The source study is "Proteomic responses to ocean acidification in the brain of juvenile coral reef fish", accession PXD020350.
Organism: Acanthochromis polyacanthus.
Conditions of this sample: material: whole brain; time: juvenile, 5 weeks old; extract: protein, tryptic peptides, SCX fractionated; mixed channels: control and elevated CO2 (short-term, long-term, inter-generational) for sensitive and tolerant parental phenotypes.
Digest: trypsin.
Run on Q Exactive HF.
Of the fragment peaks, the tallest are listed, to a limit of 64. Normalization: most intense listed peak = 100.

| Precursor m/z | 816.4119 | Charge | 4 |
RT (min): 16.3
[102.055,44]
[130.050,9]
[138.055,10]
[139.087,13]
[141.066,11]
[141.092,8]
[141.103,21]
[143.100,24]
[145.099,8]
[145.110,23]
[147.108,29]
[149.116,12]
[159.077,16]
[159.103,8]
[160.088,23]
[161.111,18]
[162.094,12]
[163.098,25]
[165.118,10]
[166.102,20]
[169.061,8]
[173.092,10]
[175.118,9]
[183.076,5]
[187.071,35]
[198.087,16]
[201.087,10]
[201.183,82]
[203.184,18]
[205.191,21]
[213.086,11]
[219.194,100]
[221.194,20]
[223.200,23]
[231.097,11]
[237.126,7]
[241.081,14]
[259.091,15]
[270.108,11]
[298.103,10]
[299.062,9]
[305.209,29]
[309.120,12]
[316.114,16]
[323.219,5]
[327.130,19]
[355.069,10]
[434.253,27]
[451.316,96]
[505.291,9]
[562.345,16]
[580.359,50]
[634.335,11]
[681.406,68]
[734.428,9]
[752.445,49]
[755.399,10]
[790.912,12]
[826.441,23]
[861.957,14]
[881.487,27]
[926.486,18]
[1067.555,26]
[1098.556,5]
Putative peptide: [iTRAQ8plex]-EAEK[iTRAQ8plex]GGEEAAAAEGGTEGEEATEK[iTRAQ8plex] - 0.99
PTMs: an iTRAQ 8-plex tag on the N-terminus, an iTRAQ 8-plex tag on K4 and an iTRAQ 8-plex tag on K24
Calculated monoisotopic mass: 3261.6253 Da
From protein: Si:ch211-137a8.4 (A0A3Q1GQ58)
Residues: 136-159
Organism: Acanthochromis polyacanthus
Measured neutral mass: 3261.618 Da
Order taken from the database: K4-A9, G14-E17, G18-E19
Explained peaks: E immonium at 102.055 | int GEE-H2O at 298.103 | int GEE at 316.114 | b_1 at 434.253 | y_1 at 451.316 | b_2 at 505.291 | y_2-H2O at 562.345 | y_2 at 580.359 | b_3 at 634.335 | y_3 at 681.406 | y_4-H2O at 734.428 | y_4 at 752.445 | b_9++ at 755.399 | b_10++ at 790.912 | b_11++ at 826.441 | b_12++ at 861.957 | y_5 at 881.487 | b_13++ at 926.486 | y_7 at 1067.555 | b_17++ at 1098.556